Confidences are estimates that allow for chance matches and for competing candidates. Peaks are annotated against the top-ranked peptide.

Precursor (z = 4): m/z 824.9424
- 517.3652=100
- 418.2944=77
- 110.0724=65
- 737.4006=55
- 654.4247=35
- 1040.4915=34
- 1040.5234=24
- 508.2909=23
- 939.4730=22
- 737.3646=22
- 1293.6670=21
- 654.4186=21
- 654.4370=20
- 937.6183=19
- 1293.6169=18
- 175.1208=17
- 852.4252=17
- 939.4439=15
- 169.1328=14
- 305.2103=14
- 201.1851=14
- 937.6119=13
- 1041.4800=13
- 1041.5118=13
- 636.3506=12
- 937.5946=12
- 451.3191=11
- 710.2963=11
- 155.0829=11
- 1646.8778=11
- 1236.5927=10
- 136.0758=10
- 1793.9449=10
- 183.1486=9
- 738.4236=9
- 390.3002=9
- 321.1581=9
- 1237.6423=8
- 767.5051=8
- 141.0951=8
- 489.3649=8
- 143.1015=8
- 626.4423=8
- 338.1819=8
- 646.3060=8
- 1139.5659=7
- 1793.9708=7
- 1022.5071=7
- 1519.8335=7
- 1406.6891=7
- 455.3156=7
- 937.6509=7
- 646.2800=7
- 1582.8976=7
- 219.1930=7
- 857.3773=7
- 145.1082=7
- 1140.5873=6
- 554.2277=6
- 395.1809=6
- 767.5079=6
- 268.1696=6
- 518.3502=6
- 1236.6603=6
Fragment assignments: y1 +R (175.1208), y2 +Y (338.1819), y4 +GL (508.2909), y5 +Q (636.3506), y6 +T (737.4006), y7 +D (852.4252), y8 +S (939.4439), y9 +T (1040.4915), y10 +V (1139.5659), y12 +GP (1293.6670), b1 +[iTRAQ8plex]-L (418.2944), b2 +V (517.3652), b3 +H (654.4247), b4 +L (767.5079), b6 +GL (937.6119), b12 (1646.8778), b13 +F (1793.9708), y2-NH3 (321.1581), y9-H2O (1022.5071), b12-CH4SO (1582.8976), a1 (390.3002), a2 (489.3649), internal GP (155.0829), internal PAM[Oxidation]EHQ (710.2963), imm. H (110.0724), imm. Y (136.0758), cleaved tag (305.2103)
Suggested sequence: [iTRAQ8plex]-LVHLGLPAM[Oxidation]EHQFPLGPVTSDTQGLYR
Chance of being right: 98%
PTMs: an iTRAQ 8-plex tag on the N-terminus and oxidation on M9 | Bond coverage: 17 of 26 | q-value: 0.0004 | Precursor neutral mass: 3295.740 Da

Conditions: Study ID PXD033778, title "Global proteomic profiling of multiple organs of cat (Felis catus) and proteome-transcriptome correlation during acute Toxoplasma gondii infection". Source species: Felis catus. Sample conditions: time: 7 days post-infection. Digestion of the proteins employed trypsin. These spectra were measured on TripleTOF 5600.